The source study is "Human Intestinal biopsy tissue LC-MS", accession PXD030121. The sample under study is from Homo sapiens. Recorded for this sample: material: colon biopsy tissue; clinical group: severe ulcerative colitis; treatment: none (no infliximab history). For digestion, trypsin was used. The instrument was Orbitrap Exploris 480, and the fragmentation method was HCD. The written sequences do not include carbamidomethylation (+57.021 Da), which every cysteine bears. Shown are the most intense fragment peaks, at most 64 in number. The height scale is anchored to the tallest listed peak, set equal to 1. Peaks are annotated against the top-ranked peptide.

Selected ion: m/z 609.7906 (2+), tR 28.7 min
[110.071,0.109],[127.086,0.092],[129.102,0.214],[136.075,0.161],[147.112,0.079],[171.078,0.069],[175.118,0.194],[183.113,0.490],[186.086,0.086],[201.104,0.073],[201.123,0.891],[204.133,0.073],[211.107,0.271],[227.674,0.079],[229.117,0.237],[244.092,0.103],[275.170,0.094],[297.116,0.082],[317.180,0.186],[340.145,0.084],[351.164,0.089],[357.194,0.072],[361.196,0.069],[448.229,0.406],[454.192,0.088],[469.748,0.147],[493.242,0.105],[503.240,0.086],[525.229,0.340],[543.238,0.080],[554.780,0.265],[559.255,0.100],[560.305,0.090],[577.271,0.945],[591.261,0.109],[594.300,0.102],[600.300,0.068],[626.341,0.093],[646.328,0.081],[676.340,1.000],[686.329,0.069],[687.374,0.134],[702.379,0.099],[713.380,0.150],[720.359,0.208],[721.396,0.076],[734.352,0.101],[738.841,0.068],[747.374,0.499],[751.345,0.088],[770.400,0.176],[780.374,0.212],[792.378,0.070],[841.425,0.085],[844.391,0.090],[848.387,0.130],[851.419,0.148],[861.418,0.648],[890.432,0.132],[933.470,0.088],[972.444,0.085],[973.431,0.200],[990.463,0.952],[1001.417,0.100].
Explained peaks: {"y1 +R": 175.118, "y2 +W": 361.196, "y3 +S": 448.229, "y4 +E": 577.271, "y5 +V": 676.340, "y6 +A": 747.374, "y7 +N": 861.418, "y8 +E": 990.463, "b2 +EV": 229.117, "b5 +ENA": 543.238, "y4-18": 559.255, "y7-17": 844.391, "y8-18": 972.444, "y8-17": 973.431, "b2-18": 211.107, "b3-18": 340.145, "b4-18": 454.192, "b5-18": 525.229, "a2": 201.123, "internal-NA": 186.086, "internal-EN": 244.092}
Candidates:
* EVENAVESWR - almost certain, 99%
Mods: none
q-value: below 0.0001
Protein: F-actin-capping protein subunit alpha-2 (CAPZA2, P47755)
Taxon: Homo sapiens
Neutral mass: 1217.567 Da
Cleavage: one end was not made by the enzyme